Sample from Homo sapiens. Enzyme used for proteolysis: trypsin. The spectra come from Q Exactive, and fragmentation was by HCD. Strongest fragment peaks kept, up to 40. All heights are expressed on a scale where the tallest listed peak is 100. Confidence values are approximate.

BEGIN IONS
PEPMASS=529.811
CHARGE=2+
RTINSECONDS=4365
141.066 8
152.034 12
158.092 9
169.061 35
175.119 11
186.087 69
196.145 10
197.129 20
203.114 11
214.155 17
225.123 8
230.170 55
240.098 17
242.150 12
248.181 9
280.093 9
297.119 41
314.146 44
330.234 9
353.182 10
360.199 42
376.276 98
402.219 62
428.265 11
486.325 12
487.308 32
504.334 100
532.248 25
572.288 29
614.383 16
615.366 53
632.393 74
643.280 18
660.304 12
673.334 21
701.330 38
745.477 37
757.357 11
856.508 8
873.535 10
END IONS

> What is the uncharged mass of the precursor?
Result 1057.607 Da; calc: (m/z − 1.00728) × 2.

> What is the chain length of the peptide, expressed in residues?
7 amino acid residues.

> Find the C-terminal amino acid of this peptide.
Lysine, i.e. K.

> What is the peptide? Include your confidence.
GQQLQQK[TMT6plex]
ID confidence: 99%

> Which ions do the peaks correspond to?
158.092 -> a2, 169.061 -> b2-17, 186.087 -> b2, 214.155 -> int QL-28, 230.170 -> tag ion, 242.150 -> int QL, 297.119 -> b3-17, 314.146 -> b3, 376.276 -> y1, 486.325 -> y2-18, 487.308 -> y2-17, 504.334 -> y2, 614.383 -> y3-18, 615.366 -> y3-17, 632.393 -> y3, 745.477 -> y4, 856.508 -> y5-17, 873.535 -> y5